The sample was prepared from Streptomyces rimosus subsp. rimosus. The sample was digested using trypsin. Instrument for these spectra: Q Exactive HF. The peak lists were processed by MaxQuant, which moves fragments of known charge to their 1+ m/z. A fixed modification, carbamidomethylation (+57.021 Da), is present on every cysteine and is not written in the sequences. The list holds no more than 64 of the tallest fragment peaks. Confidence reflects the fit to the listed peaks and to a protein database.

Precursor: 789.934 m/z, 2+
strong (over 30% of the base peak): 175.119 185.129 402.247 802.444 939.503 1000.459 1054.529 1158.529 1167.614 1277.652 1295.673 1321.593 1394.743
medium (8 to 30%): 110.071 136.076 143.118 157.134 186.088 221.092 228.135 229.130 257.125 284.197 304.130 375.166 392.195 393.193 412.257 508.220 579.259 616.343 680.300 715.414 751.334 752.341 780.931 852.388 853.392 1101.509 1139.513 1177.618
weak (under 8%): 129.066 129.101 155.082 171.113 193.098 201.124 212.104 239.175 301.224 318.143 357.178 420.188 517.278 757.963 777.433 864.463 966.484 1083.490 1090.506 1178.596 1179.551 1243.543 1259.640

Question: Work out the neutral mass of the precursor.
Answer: First m/z − 1.00728, then × 2: 1577.853 Da.

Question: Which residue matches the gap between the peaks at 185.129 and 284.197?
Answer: The gap amounts to 99.068; the matching residue is valine (V) at residue mass 99.068.

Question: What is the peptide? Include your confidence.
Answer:
* ALVQLDHSVVDGAVR: 99%

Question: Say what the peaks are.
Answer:
110.071 Imm-H
129.066 internal-GA
143.118 internal-AV-28
157.134 a2
171.113 internal-AV
175.119 y1
185.129 b2
228.135 internal-VQ
284.197 b3
357.178 internal-QLD
402.247 y4
412.257 b4
517.278 y5
616.343 y6
715.414 y7
777.433 b7
780.931 parent-18^2
802.444 y8
864.463 b8
939.503 y9
1054.529 y10
1167.614 y11
1177.618 b11
1277.652 y12-18
1295.673 y12
1394.743 y13

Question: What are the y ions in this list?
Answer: y1, y4, y5, y6, y7, y8, y9, y10, y11, y12 and y13.

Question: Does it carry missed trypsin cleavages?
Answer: Missed cleavages: none.

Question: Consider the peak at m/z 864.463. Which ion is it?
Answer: m/z 864.463 = b8; the first 8 residues (ALVQLDHS), charge 1+.

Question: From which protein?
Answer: NADH-quinone oxidoreductase subunit L (nuoL1, A0ABY3Z4C2), residues 589 to 603.